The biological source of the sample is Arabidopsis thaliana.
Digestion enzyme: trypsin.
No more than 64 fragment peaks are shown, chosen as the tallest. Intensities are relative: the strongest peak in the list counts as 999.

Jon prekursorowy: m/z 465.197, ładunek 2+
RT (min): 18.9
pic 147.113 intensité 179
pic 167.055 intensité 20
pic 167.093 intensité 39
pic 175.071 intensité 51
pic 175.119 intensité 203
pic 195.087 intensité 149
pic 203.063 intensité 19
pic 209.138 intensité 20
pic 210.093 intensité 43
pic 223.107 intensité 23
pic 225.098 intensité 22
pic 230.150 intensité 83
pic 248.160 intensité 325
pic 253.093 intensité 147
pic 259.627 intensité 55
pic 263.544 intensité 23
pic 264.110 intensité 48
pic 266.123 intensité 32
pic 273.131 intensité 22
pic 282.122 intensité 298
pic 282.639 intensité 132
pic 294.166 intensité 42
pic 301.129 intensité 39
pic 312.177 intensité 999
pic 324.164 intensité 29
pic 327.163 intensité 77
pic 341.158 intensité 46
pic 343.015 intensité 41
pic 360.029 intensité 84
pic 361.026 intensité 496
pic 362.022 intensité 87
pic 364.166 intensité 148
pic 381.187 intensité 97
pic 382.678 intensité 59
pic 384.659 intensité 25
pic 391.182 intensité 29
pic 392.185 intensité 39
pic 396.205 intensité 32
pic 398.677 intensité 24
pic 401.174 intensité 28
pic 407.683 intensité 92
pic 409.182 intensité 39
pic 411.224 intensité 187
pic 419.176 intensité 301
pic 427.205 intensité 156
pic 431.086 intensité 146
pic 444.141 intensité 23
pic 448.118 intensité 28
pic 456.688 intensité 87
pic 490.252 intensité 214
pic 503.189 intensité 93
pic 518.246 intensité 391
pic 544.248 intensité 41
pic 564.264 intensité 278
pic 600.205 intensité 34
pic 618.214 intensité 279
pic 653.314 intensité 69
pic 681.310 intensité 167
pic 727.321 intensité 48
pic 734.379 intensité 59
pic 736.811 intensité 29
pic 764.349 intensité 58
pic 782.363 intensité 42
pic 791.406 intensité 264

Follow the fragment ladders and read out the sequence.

Converting the precursor at m/z 465.197 (2+) to neutral mass gives 928.379 Da.

The y ladder begins at 19.018 (water plus a proton) and is read from the C-terminus:
y1 175.119: +156.101 = R
y2 312.177: +137.058 = H
y3 427.205: +115.028 = D
y4 564.264: +137.059 = H
y5 727.321: +163.057 = Y
From the last y ion to the intact peptide (MH+): 202.07 = possibly A + M, or C + V, or D + S (order not shown)

From a start of one proton (1.007), the b ions read from the N-terminal end:
b2 203.063: +202.056 = possibly D + S (order not shown)
b4 503.189: +300.126 = possibly H + Y, or N + W (order not shown)
b5 618.214: +115.025 = D
What is left from the last b ion to MH+ less water: 293.16 = possibly H + R (order not shown)

So far the sequence reads [202.056]YHDHR, with masses in place of the unread parts.

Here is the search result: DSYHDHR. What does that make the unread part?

- DS: calculated 202.059, observed 202.056
Whole peptide: calculated 928.379 Da, measured 928.379.

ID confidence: high
Matched peaks: y2 (312.177), b5 (618.214), y4 (564.264), y1 (175.119), y3 (427.205), y5++ (364.166), b4 (503.189), y6++ (407.683), precursor-NH3++ (456.688), a2 (175.071), y5 (727.321), y2-H2O (294.166), b5-H2O (600.205), y6-H2O++ (398.677), b2 (203.063)